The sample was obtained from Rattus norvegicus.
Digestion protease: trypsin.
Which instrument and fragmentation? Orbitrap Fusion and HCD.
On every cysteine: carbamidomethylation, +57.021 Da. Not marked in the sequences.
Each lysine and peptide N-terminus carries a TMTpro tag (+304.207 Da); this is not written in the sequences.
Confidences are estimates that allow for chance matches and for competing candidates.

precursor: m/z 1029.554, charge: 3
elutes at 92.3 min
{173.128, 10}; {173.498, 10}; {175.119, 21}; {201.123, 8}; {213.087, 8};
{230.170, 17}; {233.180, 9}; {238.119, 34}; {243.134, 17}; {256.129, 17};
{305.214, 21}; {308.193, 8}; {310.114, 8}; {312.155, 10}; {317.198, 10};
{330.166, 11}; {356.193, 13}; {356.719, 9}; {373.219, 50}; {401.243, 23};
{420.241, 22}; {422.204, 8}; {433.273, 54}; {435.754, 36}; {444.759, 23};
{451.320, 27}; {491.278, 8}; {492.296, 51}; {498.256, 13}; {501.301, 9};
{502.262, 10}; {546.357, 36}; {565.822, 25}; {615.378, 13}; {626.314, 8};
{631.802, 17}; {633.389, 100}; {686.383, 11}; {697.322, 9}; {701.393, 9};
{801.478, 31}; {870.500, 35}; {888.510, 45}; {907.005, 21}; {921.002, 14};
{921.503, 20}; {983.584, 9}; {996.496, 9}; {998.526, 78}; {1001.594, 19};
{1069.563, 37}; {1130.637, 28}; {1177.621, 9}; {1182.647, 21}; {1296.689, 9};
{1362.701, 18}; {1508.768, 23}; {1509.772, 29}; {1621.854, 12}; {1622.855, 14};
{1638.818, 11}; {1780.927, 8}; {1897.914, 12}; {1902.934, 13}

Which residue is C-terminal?
Arginine, R.

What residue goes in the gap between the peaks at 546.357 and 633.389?
Subtraction gives 87.032, which matches the residue mass of serine (S) (87.032).

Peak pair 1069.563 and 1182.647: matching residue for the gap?
The step is 113.084; leucine or isoleucine (L/I) has residue mass 113.084 and matches it.

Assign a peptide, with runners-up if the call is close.
1) QISPASIELSALEM(ox)GGLAPSQALEPTR (prob. 99%)

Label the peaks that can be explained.
- 173.128: int. IS-CO
- 175.119: y1
- 201.123: int. IS
- 238.119: int. SPA-H2O
- 243.134: int. IE
- 256.129: int. SPA
- 305.214: tag ion
- 312.155: int. SIE-H2O
- 330.166: int. SIE
- 356.193: y3-NH3
- 373.219: y3
- 433.273: b1
- 498.256: int. PASIE
- 502.262: y4
- 546.357: b2
- 615.378: b3-H2O
- 626.314: int. PSQALE
- 633.389: b3
- 686.383: y6
- 801.478: b5
- 870.500: b6-H2O
- 888.510: b6
- 983.584: b7-H2O
- 998.526: y9
- 1001.594: b7
- 1069.563: y10
- 1130.637: b8
- 1182.647: y11
- 1296.689: y13
- 1508.768: y15-CH4SO
- 1509.772: y15-CH4SO isotope
- 1621.854: y16-CH4SO
- 1622.855: y16-CH4SO isotope

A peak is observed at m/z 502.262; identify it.
The ion y4 gives the peak at m/z 502.262; it corresponds to the last 4 residues (EPTR), charge 1+.